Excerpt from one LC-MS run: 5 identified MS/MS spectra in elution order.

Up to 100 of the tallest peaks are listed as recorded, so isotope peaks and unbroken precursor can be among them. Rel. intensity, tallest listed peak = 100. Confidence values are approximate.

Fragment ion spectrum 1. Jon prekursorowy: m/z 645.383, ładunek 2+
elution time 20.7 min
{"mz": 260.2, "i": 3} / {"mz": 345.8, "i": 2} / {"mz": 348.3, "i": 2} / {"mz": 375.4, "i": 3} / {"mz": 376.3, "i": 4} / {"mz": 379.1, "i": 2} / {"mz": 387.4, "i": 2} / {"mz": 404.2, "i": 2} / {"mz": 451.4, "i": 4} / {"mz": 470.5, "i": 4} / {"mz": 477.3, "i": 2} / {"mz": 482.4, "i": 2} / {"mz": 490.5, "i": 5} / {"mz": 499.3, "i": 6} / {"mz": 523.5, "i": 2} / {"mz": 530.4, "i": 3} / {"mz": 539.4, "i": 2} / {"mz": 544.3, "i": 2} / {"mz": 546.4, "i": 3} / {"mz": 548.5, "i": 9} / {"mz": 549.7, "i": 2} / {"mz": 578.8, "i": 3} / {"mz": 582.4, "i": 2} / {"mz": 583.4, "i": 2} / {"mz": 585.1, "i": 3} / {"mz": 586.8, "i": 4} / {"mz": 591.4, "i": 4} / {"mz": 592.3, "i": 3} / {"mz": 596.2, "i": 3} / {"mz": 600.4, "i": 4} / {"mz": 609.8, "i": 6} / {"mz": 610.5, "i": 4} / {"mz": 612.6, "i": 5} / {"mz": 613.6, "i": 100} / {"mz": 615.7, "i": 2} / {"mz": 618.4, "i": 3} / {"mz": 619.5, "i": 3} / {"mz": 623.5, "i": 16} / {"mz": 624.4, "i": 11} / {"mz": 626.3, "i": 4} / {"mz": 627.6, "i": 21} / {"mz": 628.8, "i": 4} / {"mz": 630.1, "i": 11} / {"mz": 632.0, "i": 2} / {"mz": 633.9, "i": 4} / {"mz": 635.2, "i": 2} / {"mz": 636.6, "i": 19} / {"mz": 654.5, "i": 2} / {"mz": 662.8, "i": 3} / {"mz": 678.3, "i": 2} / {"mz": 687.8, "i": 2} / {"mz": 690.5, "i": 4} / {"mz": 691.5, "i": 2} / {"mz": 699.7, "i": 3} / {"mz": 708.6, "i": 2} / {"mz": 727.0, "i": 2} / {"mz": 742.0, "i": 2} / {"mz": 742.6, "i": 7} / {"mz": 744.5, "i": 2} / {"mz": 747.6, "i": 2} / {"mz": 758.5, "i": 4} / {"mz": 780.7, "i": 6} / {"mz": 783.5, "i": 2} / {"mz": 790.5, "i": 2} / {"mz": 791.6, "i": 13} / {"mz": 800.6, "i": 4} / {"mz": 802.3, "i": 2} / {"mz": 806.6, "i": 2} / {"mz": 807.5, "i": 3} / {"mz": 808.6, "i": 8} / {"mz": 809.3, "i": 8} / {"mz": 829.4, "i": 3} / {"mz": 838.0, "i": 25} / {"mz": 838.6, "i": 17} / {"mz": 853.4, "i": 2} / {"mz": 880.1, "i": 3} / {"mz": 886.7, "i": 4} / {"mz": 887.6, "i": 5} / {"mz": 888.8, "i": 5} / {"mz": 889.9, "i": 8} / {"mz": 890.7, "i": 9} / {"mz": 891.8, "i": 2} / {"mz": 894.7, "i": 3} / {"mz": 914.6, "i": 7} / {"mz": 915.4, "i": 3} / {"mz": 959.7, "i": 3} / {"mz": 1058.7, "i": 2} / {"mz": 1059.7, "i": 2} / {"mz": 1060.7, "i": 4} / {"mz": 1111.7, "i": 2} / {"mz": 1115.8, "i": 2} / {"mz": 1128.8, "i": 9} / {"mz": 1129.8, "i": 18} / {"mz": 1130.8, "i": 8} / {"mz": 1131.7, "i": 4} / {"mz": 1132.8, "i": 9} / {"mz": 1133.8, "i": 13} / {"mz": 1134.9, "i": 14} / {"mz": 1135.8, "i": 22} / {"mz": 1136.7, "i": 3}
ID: [+304.2071]-ANTVTPAVGR, probability 90%
Formula: C49[13C]7H97N15[15N]2O17
Interpreted peaks:
p-18(2+): 636.6
b5: 791.6
y9: 914.6
y5: 499.3
b2: 490.5
b4: 690.5
b3: 591.4
y8: 800.6
y6: 600.4
b1: 376.3
y9 13C: 915.4
b7: 959.7
b9: 1115.8
y5-17: 482.4
a1: 348.3
b4 13C: 691.5
b8: 1058.7

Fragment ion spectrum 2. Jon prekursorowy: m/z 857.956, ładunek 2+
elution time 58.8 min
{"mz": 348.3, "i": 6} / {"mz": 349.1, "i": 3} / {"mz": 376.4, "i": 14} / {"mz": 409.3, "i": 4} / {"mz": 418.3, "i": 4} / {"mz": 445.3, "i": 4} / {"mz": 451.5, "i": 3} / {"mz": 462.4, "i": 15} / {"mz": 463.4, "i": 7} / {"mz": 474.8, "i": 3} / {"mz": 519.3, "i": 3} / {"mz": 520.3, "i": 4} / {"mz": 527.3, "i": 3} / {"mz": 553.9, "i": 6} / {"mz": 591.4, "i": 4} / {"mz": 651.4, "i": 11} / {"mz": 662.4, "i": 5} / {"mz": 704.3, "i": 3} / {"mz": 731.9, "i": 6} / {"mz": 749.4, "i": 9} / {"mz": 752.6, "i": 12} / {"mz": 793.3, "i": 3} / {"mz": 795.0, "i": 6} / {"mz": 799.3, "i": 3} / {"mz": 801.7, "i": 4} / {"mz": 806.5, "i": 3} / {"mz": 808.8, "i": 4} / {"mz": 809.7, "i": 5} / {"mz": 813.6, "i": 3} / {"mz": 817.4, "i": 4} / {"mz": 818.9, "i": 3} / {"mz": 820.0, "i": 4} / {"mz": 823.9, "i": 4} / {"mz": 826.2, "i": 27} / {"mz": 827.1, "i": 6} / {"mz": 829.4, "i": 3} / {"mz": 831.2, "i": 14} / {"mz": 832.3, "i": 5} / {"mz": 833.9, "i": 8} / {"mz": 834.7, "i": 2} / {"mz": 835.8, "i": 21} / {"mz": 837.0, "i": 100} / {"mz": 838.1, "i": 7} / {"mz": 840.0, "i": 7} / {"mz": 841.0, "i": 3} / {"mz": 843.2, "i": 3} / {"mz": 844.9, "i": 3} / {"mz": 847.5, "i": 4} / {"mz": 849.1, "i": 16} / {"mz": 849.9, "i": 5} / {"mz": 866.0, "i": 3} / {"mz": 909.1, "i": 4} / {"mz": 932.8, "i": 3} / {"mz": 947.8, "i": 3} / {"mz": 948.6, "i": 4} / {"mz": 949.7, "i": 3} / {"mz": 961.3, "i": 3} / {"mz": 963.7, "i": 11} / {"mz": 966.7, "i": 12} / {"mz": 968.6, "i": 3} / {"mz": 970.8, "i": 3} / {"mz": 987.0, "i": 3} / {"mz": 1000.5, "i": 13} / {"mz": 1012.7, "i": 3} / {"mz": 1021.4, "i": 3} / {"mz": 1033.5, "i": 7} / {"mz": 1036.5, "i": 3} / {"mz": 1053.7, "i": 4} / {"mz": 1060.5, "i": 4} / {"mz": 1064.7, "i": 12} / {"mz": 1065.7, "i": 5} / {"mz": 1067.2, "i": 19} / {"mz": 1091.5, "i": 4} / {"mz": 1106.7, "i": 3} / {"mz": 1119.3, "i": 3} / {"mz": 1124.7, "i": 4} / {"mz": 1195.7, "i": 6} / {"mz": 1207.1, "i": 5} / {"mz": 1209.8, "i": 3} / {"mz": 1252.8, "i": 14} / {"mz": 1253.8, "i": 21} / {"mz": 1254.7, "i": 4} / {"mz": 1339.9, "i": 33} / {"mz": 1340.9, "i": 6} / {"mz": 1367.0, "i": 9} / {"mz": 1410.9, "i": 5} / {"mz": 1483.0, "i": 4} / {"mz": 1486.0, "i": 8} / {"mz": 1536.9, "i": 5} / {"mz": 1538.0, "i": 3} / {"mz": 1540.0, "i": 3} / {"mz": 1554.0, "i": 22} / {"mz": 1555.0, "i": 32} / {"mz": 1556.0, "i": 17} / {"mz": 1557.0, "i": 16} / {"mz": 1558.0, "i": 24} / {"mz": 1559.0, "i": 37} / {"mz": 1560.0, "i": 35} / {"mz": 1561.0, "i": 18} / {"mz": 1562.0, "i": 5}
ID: [+304.2071]-ASGMTTLSAELSSR, probability 99%
Formula: C64[13C]7H124N18[15N]2O26S
Interpreted peaks:
y13: 1339.9
b10: 1253.8
p-18(2+): 849.1
y4: 462.4
y12: 1252.8
b1: 376.4
b7: 966.7
b5: 752.6
y10: 1064.7
b4: 651.4
y9: 963.7
y7: 749.4
b11: 1367.0
y13 13C: 1340.9
y11: 1195.7
y6: 662.4
y10 13C: 1065.7
y5: 591.4
b9: 1124.7
b8: 1053.7
b10 13C: 1254.7
b7-18: 948.6
b9-18: 1106.7

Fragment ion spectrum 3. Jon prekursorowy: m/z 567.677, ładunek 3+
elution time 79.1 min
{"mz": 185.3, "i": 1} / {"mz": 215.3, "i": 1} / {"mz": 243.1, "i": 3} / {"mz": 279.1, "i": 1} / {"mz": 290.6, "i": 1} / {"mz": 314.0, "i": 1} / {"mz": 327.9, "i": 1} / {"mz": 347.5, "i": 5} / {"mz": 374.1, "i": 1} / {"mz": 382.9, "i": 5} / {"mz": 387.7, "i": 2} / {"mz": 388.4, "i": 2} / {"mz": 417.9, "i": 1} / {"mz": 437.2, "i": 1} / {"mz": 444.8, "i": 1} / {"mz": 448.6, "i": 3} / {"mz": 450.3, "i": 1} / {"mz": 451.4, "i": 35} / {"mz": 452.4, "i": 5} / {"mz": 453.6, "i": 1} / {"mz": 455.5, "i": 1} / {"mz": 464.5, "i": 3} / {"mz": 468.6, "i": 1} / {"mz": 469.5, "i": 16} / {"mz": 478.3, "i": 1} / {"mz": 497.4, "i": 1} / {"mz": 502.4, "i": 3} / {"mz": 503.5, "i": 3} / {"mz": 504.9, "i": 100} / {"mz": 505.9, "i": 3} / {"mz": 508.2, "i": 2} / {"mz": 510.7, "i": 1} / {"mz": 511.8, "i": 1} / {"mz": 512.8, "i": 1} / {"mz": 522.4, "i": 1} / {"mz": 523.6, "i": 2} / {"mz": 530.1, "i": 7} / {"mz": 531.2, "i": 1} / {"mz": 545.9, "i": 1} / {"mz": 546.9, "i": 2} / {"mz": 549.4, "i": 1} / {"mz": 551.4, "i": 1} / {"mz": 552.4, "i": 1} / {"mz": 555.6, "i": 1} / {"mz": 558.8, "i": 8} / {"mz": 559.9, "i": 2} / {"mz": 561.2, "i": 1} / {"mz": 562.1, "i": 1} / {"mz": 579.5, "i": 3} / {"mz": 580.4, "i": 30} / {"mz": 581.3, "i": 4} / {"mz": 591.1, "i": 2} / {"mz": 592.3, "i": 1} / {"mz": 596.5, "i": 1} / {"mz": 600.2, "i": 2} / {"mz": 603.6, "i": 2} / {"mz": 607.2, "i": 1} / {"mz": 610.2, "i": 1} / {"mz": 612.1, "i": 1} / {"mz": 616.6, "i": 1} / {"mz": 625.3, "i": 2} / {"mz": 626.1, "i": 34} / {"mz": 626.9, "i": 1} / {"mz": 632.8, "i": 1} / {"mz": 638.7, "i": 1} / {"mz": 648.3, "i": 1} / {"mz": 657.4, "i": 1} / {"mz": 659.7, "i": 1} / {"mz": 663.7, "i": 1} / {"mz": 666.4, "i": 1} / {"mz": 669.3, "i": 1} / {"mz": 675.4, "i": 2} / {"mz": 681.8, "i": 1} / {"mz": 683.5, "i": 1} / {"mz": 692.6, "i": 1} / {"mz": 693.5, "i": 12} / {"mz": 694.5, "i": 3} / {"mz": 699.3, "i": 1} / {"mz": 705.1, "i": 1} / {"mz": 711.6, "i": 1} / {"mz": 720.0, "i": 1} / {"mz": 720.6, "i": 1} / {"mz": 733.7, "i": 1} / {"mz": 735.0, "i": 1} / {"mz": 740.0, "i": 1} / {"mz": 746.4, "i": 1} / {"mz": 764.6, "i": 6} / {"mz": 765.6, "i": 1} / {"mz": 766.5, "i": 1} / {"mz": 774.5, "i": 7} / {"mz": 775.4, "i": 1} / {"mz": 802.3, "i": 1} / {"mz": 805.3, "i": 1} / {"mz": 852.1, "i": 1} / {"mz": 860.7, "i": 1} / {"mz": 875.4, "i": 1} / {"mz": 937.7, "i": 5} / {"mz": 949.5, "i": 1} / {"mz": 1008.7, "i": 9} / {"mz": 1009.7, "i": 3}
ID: [+42.0106]-ALK[+304.2071]DYALEK[+304.2071], probability 99%
Formula: C66[13C]14H131N13[15N]4O22
Interpreted peaks:
b6(2+): 504.9
y1: 451.4
b8(2+): 626.1
y2: 580.4
b5(2+): 469.5
y3: 693.5
b6: 1008.7
b4: 774.5
y4: 764.6
b5: 937.7
y1 13C: 452.4
y3(2+): 347.5
y4(2+): 382.9
y2 13C: 581.3
y5(2+): 464.5
y3 13C: 694.5
b6 13C: 1009.7
b4(2+): 387.7
b4 13C: 775.4
y4 13C: 765.6

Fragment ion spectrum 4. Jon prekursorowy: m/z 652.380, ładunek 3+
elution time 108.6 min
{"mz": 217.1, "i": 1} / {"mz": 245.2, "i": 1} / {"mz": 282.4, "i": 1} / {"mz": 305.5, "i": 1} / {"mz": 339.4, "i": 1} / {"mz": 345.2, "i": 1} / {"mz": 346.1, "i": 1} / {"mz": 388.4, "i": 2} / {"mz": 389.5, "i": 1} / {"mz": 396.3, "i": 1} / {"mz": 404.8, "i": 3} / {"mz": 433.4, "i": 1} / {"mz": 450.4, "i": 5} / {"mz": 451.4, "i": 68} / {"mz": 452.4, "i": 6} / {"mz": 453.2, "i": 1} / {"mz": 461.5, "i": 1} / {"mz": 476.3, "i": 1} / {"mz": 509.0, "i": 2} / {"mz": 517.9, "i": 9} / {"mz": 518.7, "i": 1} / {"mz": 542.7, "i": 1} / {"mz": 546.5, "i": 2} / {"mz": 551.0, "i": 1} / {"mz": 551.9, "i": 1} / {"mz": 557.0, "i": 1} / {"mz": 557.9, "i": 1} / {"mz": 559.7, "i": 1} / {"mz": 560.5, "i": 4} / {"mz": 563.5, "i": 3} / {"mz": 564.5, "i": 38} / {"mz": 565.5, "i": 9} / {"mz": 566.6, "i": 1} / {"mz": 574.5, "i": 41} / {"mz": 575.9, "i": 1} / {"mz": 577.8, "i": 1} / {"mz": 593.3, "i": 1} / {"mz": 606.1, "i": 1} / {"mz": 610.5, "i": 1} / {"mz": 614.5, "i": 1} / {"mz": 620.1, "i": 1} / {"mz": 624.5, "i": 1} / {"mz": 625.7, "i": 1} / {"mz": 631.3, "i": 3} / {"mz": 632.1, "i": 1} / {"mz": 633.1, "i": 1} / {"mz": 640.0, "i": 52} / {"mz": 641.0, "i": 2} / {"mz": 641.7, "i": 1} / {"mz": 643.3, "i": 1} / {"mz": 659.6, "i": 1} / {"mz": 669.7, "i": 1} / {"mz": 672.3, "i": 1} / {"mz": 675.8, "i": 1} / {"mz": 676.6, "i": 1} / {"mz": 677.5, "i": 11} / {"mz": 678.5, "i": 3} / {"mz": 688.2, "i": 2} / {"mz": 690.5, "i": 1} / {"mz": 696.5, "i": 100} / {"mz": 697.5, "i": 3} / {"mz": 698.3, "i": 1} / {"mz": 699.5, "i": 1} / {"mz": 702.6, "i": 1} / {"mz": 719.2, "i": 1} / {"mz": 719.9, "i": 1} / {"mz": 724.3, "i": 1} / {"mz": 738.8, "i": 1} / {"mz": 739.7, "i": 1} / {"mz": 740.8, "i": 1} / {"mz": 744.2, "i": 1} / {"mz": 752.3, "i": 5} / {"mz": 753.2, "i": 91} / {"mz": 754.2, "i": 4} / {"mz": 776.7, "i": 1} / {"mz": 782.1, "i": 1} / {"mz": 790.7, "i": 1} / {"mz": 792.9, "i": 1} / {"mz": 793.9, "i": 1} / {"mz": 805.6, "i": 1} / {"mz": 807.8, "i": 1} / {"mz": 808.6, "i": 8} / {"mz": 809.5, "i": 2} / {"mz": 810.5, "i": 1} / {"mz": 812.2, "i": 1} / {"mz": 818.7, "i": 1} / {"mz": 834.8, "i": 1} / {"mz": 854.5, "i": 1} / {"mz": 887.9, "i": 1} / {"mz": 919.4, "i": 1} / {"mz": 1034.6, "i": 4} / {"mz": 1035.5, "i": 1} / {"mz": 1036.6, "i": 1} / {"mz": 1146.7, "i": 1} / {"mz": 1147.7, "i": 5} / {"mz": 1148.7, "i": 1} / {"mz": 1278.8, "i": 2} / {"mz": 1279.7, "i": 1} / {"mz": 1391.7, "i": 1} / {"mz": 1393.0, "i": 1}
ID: [+304.2071]-M[+15.9949]IENLLDLNQK[+304.2071], probability 90%
Formula: C73[13C]14H149N17[15N]4O26S
Interpreted peaks:
b10(2+): 753.2
y1: 451.4
y7(2+): 574.5
b3-17: 677.5
y6(2+) or b6(2+): 517.9
b4: 808.6
y10(2+): 752.3
y7: 1147.7
b3-17 13C: 678.5
b4(2+): 404.8
y8(2+): 631.3
b4 13C: 809.5
y7 13C: 1148.7

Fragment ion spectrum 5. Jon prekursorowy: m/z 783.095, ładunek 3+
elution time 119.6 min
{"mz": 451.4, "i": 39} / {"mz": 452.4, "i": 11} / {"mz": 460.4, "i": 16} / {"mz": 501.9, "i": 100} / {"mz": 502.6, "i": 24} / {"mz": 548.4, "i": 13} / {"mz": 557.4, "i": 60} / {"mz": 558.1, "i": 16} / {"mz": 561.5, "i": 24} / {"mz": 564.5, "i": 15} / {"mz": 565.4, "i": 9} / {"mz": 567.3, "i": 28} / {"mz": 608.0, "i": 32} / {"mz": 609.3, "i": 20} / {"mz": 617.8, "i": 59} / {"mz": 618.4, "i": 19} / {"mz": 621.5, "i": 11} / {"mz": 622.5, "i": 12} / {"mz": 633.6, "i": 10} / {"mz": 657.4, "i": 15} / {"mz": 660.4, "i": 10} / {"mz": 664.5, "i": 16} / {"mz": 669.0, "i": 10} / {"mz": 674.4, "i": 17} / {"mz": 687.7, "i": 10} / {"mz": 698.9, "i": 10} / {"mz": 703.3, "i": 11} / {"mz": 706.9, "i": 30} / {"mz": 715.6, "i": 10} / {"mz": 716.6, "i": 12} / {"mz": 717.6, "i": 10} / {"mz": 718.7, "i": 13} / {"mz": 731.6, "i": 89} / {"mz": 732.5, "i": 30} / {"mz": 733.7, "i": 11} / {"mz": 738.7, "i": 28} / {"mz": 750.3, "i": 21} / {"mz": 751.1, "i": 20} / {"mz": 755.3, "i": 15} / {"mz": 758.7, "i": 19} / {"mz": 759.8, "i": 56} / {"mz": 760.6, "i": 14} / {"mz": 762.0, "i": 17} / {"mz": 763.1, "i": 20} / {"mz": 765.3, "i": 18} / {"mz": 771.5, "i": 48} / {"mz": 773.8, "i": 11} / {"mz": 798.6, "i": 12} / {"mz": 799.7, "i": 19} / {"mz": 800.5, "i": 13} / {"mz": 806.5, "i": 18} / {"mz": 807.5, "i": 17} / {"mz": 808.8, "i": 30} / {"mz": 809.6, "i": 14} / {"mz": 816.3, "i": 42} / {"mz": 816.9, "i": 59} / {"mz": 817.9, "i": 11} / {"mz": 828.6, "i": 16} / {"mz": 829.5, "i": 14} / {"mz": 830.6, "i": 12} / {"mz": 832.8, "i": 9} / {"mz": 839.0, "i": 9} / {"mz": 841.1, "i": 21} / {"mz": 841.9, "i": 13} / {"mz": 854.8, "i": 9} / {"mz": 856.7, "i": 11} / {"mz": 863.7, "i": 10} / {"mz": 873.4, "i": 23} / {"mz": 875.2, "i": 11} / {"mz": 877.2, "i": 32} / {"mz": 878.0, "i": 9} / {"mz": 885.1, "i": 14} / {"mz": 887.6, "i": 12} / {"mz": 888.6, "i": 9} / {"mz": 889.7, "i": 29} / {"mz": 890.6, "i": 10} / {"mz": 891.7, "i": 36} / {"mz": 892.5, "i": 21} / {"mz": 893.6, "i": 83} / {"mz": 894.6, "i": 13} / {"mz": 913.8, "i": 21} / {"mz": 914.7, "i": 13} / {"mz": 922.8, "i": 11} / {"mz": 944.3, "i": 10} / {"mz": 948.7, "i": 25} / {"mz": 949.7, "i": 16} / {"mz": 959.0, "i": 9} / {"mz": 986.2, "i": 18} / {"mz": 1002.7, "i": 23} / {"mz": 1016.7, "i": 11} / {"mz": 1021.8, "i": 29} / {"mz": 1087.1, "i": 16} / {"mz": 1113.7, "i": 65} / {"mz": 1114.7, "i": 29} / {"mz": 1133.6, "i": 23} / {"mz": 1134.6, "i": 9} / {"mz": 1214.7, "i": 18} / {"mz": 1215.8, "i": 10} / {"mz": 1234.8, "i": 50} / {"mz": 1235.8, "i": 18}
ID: [+304.2071]-QNIDNLMTPEGVGLTTALR, probability 99%
Formula: C94[13C]7H172N26[15N]2O33S
Interpreted peaks:
y7: 731.6
y11: 1113.7
y11(2+): 557.4
b11(2+): 759.8
b8: 1234.8
y12(2+): 608.0
y7 13C: 732.5
b12(2+): 808.8
y11 13C: 1114.7
y5: 561.5
b6: 1002.7
b7: 1133.6
b8 13C: 1235.8
y12: 1214.7
y4: 460.4
y9: 887.6
y8: 830.6
y10: 1016.7
y12 13C: 1215.8
b3: 660.4
b7 13C: 1134.6

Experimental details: Species sampled: Homo sapiens. Human cancer cells treated with alkynylated stereoprobes; labelled proteins enriched and analysed by multiplexed chemoproteomic LC-MS/MS on Orbitrap Fusion/Eclipse. Conditions of this sample: strain: Ramos; material: cells. Digestion: trypsin. Fragmentation = CID. Low-resolution MS/MS; allow 0.5 m/z on fragment masses.